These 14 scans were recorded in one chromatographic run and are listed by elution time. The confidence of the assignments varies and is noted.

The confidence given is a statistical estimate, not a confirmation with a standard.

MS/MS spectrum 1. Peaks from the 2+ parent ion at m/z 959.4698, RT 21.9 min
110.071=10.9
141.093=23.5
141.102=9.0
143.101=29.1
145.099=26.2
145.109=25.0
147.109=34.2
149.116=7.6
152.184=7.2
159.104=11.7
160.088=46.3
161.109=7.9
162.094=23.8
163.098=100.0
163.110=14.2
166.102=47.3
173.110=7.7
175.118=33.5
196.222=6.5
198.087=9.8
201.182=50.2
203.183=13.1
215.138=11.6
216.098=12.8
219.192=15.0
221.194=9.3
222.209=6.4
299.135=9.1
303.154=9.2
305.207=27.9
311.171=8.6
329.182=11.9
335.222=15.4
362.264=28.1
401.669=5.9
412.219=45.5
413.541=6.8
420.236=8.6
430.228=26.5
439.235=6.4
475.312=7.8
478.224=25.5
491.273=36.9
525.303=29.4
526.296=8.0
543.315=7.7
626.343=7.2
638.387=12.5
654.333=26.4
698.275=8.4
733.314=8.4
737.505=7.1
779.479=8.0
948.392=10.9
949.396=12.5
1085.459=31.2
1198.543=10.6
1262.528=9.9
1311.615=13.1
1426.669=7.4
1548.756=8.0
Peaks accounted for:
* 412.219 = b4-H2O
* 175.118 = y1
* 1085.459 = y10-CH4SO
* 525.303 = b5-H2O
* 430.228 = b4
* 654.333 = b12-H2O++
* 478.224 = y4
* 1311.615 = y12-CH4SO
* 638.387 = b6-H2O
* 949.396 = y9-CH4SO 13C
* 329.182 = b3
* 215.138 = b2
* 110.071 = H immonium
* 948.392 = y9-CH4SO
* 1198.543 = y11-CH4SO
* 1262.528 = y11
* 311.171 = b3-H2O
* 543.315 = b5
Proposed peptide: ITNTIILHSQGM[Oxidation]DTSDR [0.85]
Modified residues: oxidation on M12 | Formula: C78H132N24O30S | Mass error: -0.6 ppm

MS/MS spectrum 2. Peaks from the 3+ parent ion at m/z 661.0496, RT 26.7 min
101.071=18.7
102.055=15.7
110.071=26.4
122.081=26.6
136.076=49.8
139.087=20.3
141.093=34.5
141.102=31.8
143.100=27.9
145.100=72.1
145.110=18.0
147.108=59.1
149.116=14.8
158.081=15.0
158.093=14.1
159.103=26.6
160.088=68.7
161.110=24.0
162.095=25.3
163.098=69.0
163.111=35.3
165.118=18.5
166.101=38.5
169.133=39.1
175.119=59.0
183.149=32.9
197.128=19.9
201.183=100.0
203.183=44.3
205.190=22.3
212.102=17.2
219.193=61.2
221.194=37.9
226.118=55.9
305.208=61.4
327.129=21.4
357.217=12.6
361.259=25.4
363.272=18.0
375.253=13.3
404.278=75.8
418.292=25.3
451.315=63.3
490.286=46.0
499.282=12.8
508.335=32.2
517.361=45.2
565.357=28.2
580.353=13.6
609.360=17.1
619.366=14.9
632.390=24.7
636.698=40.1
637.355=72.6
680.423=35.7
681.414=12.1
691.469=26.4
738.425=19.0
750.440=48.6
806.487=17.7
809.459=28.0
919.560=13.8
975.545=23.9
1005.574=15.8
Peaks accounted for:
* 637.355 = b3
* 451.315 = y1
* 305.208 = cleaved tag
* 750.440 = b4
* 490.286 = b2
* 809.459 = y5
* 975.545 = b6
* 738.425 = y4
* 101.071 = Q immonium
* 609.360 = a3
* 1005.574 = y7
* 102.055 = E immonium
* 580.353 = y2
* 681.414 = y3
Proposed peptide: [iTRAQ8plex]-GQFIPQPVAGTEK[iTRAQ8plex] isolated at M+1 [0.99]
Modified residues: an iTRAQ 8-plex tag on the N-terminus and an iTRAQ 8-plex tag on K13 | Formula: C76[13C]14H146N22[15N]2O25

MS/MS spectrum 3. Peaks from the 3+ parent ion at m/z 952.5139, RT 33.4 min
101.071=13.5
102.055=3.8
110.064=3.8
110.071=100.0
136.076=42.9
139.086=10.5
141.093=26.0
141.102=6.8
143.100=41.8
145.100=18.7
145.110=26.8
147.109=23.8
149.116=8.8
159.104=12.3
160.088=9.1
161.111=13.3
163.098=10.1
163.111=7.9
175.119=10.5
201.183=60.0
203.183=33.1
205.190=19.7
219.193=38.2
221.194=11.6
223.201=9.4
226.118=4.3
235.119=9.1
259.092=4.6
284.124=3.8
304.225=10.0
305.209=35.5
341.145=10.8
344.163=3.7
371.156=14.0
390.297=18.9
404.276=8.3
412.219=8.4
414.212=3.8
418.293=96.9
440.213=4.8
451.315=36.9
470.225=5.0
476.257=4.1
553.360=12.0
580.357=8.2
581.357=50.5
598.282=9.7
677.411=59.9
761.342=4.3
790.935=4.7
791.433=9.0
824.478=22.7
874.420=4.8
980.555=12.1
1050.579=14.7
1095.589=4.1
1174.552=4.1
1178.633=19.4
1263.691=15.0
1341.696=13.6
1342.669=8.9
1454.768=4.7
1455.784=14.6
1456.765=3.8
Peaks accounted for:
* 110.071 = H immonium
* 418.293 = b1
* 677.411 = y3
* 581.357 = b2
* 136.076 = Y immonium
* 451.315 = y1
* 305.209 = cleaved tag
* 824.478 = y4
* 1178.633 = b8
* 390.297 = a1
* 1263.691 = y9
* 1050.579 = b7
* 1455.784 = b10 13C
* 371.156 = PSGE internal
* 1341.696 = b9
* 101.071 = Q immonium
* 980.555 = y6
* 553.360 = a2
* 341.145 = PADG internal
* 598.282 = PSGEVQ internal
* 235.119 = HP internal
* 580.357 = y2
* 470.225 = PSGEV internal
* 440.213 = PADGV internal
* 1454.768 = b10
* 1095.589 = y7
* 102.055 = E immonium
* 414.212 = YLH internal
* 284.124 = PAD internal
Proposed peptide: [iTRAQ8plex]-IYPSGEVQYLHPADGVFPEK[iTRAQ8plex] isolated at M+1 [0.99]
Modified residues: an iTRAQ 8-plex tag on the N-terminus and an iTRAQ 8-plex tag on K20 | Formula: C119[13C]14H200N30[15N]2O37

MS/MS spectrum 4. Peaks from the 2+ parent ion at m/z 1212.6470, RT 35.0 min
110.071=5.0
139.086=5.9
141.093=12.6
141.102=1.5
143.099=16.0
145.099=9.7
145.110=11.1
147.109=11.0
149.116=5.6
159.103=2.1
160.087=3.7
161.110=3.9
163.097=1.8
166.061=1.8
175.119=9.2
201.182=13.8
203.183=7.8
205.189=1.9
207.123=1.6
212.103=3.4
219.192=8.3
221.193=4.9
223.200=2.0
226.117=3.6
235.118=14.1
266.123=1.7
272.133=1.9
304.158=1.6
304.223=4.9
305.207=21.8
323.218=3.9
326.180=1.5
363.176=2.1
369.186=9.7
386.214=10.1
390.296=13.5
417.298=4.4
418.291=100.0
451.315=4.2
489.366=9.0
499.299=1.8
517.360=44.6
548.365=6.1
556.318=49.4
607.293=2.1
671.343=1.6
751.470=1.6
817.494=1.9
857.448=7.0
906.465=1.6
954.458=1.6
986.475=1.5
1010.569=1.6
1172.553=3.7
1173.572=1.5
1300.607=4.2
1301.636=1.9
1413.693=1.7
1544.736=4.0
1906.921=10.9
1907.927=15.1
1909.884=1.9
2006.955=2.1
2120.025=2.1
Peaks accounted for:
* 418.291 = b1
* 556.318 = y5
* 517.360 = b2
* 1907.927 = b14-NH3
* 235.118 = PH internal
* 390.296 = a1
* 1906.921 = y16
* 386.214 = y3
* 369.186 = y3-NH3
* 175.119 = y1
* 489.366 = a2
* 857.448 = y8
* 110.071 = H immonium
* 1300.607 = y11
* 1544.736 = y13
* 1172.553 = y10
* 212.103 = PN internal
* 363.176 = PHQ internal
* 607.293 = PHQMI internal
* 272.133 = y2-NH3
* 499.299 = y4
* 266.123 = HQ internal
* 1413.693 = y12
* 671.343 = y6
* 1010.569 = b6
* 751.470 = b4
* 207.123 = PH-CO internal
* 986.475 = y9
Proposed peptide: [iTRAQ8plex]-IVPHQMIQWESVDGLPNR isolated at M+1 [0.99]
Modified residues: an iTRAQ 8-plex tag on the N-terminus | Formula: C101[13C]7H171N30[15N]O30S

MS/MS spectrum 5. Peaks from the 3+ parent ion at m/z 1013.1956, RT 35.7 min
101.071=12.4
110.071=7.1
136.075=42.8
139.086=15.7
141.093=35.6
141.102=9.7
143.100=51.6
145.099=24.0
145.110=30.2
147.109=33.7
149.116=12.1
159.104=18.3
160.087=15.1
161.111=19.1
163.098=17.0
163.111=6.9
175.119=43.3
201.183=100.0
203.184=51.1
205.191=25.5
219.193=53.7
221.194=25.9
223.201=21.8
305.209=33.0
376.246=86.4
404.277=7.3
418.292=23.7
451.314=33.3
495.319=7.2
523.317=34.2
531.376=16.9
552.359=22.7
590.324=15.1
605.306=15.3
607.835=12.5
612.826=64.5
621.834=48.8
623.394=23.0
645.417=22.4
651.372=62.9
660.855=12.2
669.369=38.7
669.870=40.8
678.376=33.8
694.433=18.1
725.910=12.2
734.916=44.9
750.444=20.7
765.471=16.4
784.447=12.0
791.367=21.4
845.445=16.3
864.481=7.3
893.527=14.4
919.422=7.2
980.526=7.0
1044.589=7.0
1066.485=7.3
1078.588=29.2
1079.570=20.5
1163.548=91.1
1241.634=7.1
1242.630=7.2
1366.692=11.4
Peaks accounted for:
* 1163.548 = y10
* 376.246 = b1
* 651.372 = b3
* 175.119 = y1
* 136.075 = Y immonium
* 523.317 = b2
* 305.209 = cleaved tag
* 1078.588 = b8
* 623.394 = a3
* 791.367 = y7
* 750.444 = b4
* 605.306 = y5
* 101.071 = Q immonium
* 864.481 = b6
* 1066.485 = y9
* 495.319 = a2
* 1242.630 = b9 13C
* 919.422 = y8
* 1241.634 = b9
Proposed peptide: [iTRAQ8plex]-AFQVGGVDYISK[iTRAQ8plex]PFQGEEVMAR isolated at M+1 [0.90]
Modified residues: an iTRAQ 8-plex tag on the N-terminus and an iTRAQ 8-plex tag on K12 | Formula: C123[13C]14H214N34[15N]2O39S

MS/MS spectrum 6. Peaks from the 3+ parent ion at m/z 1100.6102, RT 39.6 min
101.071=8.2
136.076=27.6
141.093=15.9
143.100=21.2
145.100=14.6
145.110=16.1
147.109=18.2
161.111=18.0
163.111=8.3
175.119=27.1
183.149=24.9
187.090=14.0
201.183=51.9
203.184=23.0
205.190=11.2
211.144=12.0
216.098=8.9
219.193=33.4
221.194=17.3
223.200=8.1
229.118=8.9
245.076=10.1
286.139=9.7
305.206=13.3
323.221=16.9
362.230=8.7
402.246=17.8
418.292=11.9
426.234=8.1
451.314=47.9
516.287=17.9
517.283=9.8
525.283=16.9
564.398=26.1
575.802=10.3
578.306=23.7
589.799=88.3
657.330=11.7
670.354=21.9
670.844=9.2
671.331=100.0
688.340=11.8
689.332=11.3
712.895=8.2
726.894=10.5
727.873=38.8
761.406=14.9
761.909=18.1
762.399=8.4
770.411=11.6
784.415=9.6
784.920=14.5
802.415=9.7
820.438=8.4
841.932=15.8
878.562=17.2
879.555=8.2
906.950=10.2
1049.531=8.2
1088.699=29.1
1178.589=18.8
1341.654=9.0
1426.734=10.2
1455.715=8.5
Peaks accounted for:
* 671.331 = b8++
* 589.799 = b7++
* 451.314 = y1
* 727.873 = b9++
* 1088.699 = y7
* 136.076 = Y immonium
* 564.398 = y2
* 1178.589 = b7
* 878.562 = y5
* 525.283 = b6++
* 841.932 = b11++
* 784.920 = b10++ 13C
* 286.139 = VEG internal
* 784.415 = b10++
* 1341.654 = b8
* 820.438 = b4
* 101.071 = Q immonium
* 426.234 = PISQ internal
Proposed peptide: [iTRAQ8plex]-RETETQEYLIN[Deamidated]EVEGLPISQVLK[iTRAQ8plex] isolated at M+2 [0.65]; else [iTRAQ8plex]-RETETQEYLINEVEGLPISQVLK[iTRAQ8plex] isolated at M+3 [0.25]
A deamidated peptide is hard to tell from a heavier isotope of the unmodified one.

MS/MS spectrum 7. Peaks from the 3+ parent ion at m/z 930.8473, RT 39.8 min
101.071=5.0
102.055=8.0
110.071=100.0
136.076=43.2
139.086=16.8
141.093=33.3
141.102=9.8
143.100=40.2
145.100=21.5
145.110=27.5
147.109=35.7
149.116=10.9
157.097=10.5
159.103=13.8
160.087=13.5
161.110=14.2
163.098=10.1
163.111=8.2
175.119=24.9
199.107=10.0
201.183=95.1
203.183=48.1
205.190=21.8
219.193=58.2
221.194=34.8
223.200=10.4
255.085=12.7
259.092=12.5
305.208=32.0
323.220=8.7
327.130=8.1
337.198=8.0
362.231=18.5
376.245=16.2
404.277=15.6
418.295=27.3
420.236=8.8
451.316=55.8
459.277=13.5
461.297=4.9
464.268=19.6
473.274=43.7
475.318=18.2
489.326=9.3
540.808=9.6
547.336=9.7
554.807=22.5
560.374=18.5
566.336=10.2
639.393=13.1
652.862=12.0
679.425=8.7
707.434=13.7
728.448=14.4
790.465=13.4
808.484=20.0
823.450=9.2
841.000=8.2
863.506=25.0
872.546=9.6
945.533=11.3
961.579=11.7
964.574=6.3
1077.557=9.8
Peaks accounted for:
* 110.071 = H immonium
* 451.316 = y1
* 473.274 = b6++
* 136.076 = Y immonium
* 863.506 = y5
* 554.807 = b7++
* 808.484 = b5
* 464.268 = b6-H2O++
* 560.374 = b3
* 404.277 = b1
* 707.434 = b4
* 790.465 = b5-H2O
* 652.862 = b9-H2O++
* 945.533 = b6
* 566.336 = y2
* 679.425 = y3
* 964.574 = y6
* 461.297 = b2
Proposed peptide: [iTRAQ8plex]-VGVFTHYLTPTGTFTPSIDK[iTRAQ8plex] isolated at M+1 [0.99]
Modified residues: an iTRAQ 8-plex tag on the N-terminus and an iTRAQ 8-plex tag on K20 | Formula: C116[13C]14H201N29[15N]2O36

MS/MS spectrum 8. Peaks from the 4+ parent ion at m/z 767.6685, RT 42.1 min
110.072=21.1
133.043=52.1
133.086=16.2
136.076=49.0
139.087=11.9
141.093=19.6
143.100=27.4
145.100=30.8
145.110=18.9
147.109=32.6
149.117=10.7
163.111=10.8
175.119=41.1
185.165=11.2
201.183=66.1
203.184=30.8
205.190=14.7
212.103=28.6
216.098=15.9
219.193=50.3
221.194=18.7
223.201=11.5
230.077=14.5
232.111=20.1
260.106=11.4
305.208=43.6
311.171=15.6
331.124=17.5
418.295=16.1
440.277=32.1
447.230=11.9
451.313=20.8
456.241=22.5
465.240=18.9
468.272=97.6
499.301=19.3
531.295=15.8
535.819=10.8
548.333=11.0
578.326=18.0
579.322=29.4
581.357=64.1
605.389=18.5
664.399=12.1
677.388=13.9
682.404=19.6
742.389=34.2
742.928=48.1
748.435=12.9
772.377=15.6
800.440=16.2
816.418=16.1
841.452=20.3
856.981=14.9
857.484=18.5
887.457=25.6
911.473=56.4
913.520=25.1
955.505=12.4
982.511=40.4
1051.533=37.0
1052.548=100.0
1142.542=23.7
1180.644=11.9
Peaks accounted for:
* 1052.548 = y9
* 468.272 = b1
* 581.357 = b2
* 911.473 = b5
* 133.043 = C(cam) immonium
* 136.076 = Y immonium
* 742.928 = y10++
* 175.119 = y1
* 982.511 = b6
* 742.389 = y6
* 440.277 = a1
* 579.322 = y5
* 212.103 = PN internal
* 913.520 = y13++
* 1142.542 = b7
* 841.452 = y7
* 232.111 = C[Carbamidomethyl]V-CO internal
* 682.404 = b3
* 857.484 = y12++ 13C
* 331.124 = TND internal
* 800.440 = y11++
* 216.098 = TN internal
* 311.171 = PNV internal
* 856.981 = y12++
* 230.077 = ND internal
* 955.505 = y8
* 664.399 = b3-H2O
* 260.106 = C[Carbamidomethyl]V internal
* 548.333 = DK[iTRAQ8plex] internal
Proposed peptide: [iTRAQ8plex]-YLTNDAC[Carbamidomethyl]VLLDK[iTRAQ8plex]PNVYGSIFR isolated at M+1 [0.99]
Modified residues: an iTRAQ 8-plex tag on the N-terminus, carbamidomethylation on C7 and an iTRAQ 8-plex tag on K12 | Formula: C125[13C]14H220N34[15N]2O39S

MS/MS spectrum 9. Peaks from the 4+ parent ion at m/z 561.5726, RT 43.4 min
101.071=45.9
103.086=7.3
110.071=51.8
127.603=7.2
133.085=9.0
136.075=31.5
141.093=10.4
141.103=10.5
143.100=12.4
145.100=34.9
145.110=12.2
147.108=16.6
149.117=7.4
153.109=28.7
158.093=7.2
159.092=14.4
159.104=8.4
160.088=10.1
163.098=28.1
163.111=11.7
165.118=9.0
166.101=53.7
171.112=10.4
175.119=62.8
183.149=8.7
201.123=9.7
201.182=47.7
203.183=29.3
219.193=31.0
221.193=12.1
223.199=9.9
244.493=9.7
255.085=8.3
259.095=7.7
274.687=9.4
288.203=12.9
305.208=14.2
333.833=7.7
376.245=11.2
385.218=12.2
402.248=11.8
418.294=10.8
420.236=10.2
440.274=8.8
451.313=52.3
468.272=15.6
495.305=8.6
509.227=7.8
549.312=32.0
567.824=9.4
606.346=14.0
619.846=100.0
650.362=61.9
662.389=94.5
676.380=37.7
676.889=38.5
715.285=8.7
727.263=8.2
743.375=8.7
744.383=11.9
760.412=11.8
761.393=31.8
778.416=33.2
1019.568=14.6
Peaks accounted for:
* 619.846 = b8++
* 175.119 = y1
* 650.362 = y5
* 101.071 = Q immonium
* 676.380 = b9++
* 778.416 = y6
* 549.312 = y4
* 761.393 = y6-NH3
* 136.075 = Y immonium
* 468.272 = b1
* 606.346 = y11-H2O++
* 288.203 = y2
* 385.218 = y3-NH3
* 744.383 = b3
* 760.412 = y6-H2O
* 402.248 = y3
* 440.274 = a1
* 158.093 = y1-NH3
Proposed peptide: [iTRAQ8plex]-YFELRPAGIIQTFNLR isolated at M+1 [0.99]
Modified residues: an iTRAQ 8-plex tag on the N-terminus | Formula: C98[13C]7H164N27[15N]O26

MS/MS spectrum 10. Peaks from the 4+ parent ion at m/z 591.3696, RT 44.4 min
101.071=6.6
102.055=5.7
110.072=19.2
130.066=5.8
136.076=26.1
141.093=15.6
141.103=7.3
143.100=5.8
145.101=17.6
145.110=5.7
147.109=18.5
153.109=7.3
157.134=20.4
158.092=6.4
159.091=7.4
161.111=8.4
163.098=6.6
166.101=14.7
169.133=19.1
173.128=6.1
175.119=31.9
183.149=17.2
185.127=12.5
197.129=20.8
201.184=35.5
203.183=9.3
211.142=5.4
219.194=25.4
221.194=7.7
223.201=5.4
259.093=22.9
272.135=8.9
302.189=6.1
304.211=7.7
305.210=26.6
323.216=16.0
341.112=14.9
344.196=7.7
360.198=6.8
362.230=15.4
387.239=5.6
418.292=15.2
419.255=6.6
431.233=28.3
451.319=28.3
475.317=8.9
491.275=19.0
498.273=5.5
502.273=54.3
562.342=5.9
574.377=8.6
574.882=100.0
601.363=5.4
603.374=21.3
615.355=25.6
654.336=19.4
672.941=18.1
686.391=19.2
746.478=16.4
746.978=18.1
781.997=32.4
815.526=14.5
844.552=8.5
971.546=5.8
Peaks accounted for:
* 574.882 = b5++
* 502.273 = y5
* 781.997 = b9++
* 175.119 = y1
* 431.233 = y4
* 305.210 = cleaved tag
* 615.355 = y6
* 603.374 = b3
* 686.391 = y7
* 672.941 = b7++
* 746.978 = b8++ 13C
* 746.478 = b8++
* 362.230 = b1
* 272.135 = y2-NH3
* 475.317 = b2
* 344.196 = PVF internal
* 360.198 = y3
* 101.071 = Q immonium
* 158.092 = y1-NH3
Proposed peptide: [iTRAQ8plex]-GLQLK[iTRAQ8plex]PVFALAIAAANR isolated at M+1 [0.99]
Modified residues: an iTRAQ 8-plex tag on the N-terminus and an iTRAQ 8-plex tag on K5 | Formula: C95[13C]14H185N29[15N]2O26

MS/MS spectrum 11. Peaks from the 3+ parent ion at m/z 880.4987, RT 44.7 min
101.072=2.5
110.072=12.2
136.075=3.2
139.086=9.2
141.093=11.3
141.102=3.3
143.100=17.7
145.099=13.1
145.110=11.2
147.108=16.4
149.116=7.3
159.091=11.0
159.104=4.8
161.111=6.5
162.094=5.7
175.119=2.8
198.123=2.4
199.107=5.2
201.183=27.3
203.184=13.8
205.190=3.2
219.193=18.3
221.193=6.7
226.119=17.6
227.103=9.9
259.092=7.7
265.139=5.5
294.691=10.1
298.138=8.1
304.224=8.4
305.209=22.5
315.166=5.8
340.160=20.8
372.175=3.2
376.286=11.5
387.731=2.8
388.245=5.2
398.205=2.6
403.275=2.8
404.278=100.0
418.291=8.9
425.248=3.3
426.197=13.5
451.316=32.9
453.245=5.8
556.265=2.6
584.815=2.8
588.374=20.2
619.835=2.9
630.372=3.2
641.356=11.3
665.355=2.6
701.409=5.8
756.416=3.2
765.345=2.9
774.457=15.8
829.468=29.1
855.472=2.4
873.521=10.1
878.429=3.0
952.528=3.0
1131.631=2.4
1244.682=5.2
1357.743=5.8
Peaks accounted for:
* 404.278 = b1
* 451.316 = y1
* 829.468 = b5
* 305.209 = cleaved tag
* 340.160 = PQN internal
* 588.374 = y2
* 226.119 = QP internal
* 774.457 = y3
* 426.197 = PEAQ internal
* 110.072 = H immonium
* 376.286 = a1
* 159.091 = W immonium
* 873.521 = y4
* 294.691 = y2++
* 227.103 = PE internal
* 298.138 = PEA internal
* 259.092 = EE internal
* 453.245 = PQNI internal
* 701.409 = b4
* 199.107 = PE-CO internal
* 1244.682 = y7
* 630.372 = b3
* 372.175 = LEE internal
* 387.731 = y3++
* 101.072 = Q immonium
* 198.123 = QP-CO internal
Proposed peptide: [iTRAQ8plex]-VPEAQPQNILEEIVWHK[iTRAQ8plex] isolated at M+1 [0.99]
Modified residues: an iTRAQ 8-plex tag on the N-terminus and an iTRAQ 8-plex tag on K17 | Formula: C107[13C]14H192N30[15N]2O33

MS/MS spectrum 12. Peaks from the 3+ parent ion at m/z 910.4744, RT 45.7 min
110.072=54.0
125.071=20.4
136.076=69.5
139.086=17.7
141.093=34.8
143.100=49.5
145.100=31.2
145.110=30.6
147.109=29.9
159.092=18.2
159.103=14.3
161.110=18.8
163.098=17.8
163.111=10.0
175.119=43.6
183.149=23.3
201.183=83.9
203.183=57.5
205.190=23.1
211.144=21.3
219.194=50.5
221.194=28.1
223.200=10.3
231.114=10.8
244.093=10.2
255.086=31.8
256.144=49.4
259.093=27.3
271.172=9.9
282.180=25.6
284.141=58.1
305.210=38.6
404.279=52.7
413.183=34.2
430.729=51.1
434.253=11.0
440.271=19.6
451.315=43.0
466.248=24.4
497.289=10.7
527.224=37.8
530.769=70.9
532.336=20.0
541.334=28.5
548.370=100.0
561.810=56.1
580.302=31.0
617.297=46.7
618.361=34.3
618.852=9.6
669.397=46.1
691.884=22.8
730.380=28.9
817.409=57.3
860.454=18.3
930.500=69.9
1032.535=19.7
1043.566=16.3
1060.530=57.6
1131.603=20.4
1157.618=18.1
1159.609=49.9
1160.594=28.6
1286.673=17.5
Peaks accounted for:
* 530.769 = b7++
* 930.500 = y8
* 1060.530 = b7
* 817.409 = y7
* 110.072 = H immonium
* 404.279 = b1
* 430.729 = b5++
* 1159.609 = b8
* 617.297 = y5
* 175.119 = y1
* 305.210 = cleaved tag
* 527.224 = PWEN internal
* 413.183 = PWE internal
* 580.302 = b8++
* 730.380 = y6
* 541.334 = b2
* 466.248 = b6++
* 1131.603 = a8
* 1032.535 = a7
* 860.454 = b5
* 159.092 = W immonium
* 1157.618 = y10
* 1286.673 = y11
* 1043.566 = y9
* 271.172 = b2++
Proposed peptide: [iTRAQ8plex]-VHGFDAEVPWENILSLGEQQR isolated at M+1 [0.99]
Modified residues: an iTRAQ 8-plex tag on the N-terminus | Formula: C115[13C]7H186N33[15N]O37

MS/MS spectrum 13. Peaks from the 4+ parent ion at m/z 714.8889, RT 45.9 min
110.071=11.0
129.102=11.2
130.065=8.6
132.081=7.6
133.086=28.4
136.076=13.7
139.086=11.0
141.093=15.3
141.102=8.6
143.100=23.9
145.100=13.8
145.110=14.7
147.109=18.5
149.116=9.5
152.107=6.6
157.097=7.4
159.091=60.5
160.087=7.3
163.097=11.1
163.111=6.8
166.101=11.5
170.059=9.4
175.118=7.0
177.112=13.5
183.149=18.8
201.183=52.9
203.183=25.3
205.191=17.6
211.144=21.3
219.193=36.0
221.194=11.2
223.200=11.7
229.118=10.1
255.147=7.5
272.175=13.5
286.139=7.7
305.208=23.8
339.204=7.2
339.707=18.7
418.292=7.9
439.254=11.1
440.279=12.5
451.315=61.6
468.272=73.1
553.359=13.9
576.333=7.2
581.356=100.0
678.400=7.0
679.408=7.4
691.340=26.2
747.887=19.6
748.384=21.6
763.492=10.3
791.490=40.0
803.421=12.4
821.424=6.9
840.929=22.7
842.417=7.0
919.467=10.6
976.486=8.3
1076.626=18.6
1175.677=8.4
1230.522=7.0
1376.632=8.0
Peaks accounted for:
* 581.356 = b2
* 468.272 = b1
* 451.315 = y1
* 159.091 = W immonium
* 791.490 = b4
* 691.340 = y8++
* 305.208 = cleaved tag
* 840.929 = y10++
* 748.384 = y9++ 13C
* 211.144 = LP internal
* 747.887 = y9++
* 183.149 = LP-CO internal
* 1076.626 = b7
* 553.359 = a2
* 136.076 = Y immonium
* 440.279 = a1
* 129.102 = GV-CO internal
* 439.254 = PLID internal
* 763.492 = a4
* 229.118 = ID internal
* 1175.677 = b8
* 976.486 = y13++
* 286.139 = IDG internal
* 157.097 = GV internal
* 679.408 = b3 13C
* 678.400 = b3
Proposed peptide: [iTRAQ8plex]-YLPLIDGVWLC[Carbamidomethyl]RPELC[Carbamidomethyl]DK[iTRAQ8plex] isolated at M+1 [0.99]
Modified residues: an iTRAQ 8-plex tag on the N-terminus, carbamidomethylation on C11, carbamidomethylation on C16 and an iTRAQ 8-plex tag on K18 | Formula: C116[13C]14H207N31[15N]2O34S2

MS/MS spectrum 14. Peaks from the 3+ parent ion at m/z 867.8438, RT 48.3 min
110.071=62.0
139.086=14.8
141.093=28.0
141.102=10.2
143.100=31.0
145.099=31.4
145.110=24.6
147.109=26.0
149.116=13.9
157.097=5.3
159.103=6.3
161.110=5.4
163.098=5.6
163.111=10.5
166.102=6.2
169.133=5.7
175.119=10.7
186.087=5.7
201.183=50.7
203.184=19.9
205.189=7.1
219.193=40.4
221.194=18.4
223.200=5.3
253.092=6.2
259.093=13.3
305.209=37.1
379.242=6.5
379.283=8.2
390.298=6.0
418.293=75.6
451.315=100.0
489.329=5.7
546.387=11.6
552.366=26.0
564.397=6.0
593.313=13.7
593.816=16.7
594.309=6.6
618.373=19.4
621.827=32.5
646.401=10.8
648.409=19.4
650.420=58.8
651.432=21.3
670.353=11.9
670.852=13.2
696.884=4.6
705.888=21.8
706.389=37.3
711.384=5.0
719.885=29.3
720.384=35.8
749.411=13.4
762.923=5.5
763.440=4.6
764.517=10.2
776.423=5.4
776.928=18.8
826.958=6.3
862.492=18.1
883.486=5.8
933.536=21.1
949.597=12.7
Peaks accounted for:
* 451.315 = y1
* 418.293 = b1
* 110.071 = H immonium
* 305.209 = cleaved tag
* 720.384 = b11++ 13C
* 621.827 = b9++
* 719.885 = b11++
* 552.366 = y2
* 651.432 = y3
* 933.536 = b6
* 618.373 = b3
* 776.928 = b12++ 13C
* 862.492 = b5
* 593.816 = b8++ 13C
* 593.313 = b8++
* 749.411 = b4
* 670.852 = b10++ 13C
* 949.597 = y6
* 670.353 = b10++
* 764.517 = y4
* 390.298 = a1
* 489.329 = b2
* 776.423 = b12++
Proposed peptide: [iTRAQ8plex]-IAEMLAHDGPVLVNAIVTK[iTRAQ8plex] isolated at M+2 [0.99]
Modified residues: an iTRAQ 8-plex tag on the N-terminus and an iTRAQ 8-plex tag on K19 | Formula: C103[13C]14H199N29[15N]2O32S

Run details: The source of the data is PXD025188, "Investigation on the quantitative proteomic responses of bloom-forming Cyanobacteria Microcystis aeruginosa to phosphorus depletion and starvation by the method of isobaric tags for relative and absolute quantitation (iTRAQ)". Organism: Microcystis aeruginosa. Sample details: strain: FACHB-905; material: cells; medium: BG-11 with varied phosphorus; time: 7 days; mixed conditions: phosphorus 5.4 mg/L (2 replicates), 0.054 mg/L (3 replicates), 0 mg/L (3 replicates); fraction: SCX fraction 10. Protease: trypsin. Precursors were fragmented using HCD; instrument: Q Exactive HF.